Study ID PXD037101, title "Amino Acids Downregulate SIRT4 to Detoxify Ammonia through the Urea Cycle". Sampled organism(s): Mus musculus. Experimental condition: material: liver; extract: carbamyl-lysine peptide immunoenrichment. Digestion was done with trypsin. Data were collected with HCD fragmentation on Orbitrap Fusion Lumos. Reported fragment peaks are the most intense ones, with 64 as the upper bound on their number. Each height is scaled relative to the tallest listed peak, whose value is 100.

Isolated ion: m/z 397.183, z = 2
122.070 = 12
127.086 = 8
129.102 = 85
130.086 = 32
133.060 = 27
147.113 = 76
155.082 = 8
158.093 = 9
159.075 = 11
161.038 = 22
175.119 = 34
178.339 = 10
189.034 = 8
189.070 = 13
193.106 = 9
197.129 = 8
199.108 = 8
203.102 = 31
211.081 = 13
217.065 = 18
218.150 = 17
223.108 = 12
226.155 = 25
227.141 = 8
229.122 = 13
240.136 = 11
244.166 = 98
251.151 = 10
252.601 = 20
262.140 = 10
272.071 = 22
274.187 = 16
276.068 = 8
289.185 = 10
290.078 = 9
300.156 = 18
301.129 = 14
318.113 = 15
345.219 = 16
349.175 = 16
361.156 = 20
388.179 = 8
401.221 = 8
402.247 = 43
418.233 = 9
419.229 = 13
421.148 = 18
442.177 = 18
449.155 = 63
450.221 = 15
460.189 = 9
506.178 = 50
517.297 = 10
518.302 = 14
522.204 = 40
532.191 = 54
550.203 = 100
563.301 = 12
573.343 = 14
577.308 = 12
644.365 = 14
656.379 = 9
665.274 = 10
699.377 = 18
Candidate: M(ox)S(-h2o)TMTPK
ID confidence: favoured
Alternatives: M(ox)ST(-h2o)MTPK (outside chance)
Protein match: Transmembrane emp24 domain-containing protein 2 (Tmed2, Q9R0Q3)
Measured neutral mass: 792.351 Da
Assignments for the leading candidate:
* 129.102 = y(1)-H2O
* 130.086 = y(1)-NH3
* 147.113 = y(1)
* 189.070 = a(2)
* 217.065 = b(2)
* 226.155 = y(2)-H2O
* 227.141 = y(2)-NH3
* 244.166 = y(2)
* 318.113 = b(3)
* 345.219 = y(3)
* 388.179 = precursor-H2O^2+
* 449.155 = b(4)
* 522.204 = a(5)
* 532.191 = b(5)-H2O
* 550.203 = b(5)
* 577.308 = y(5)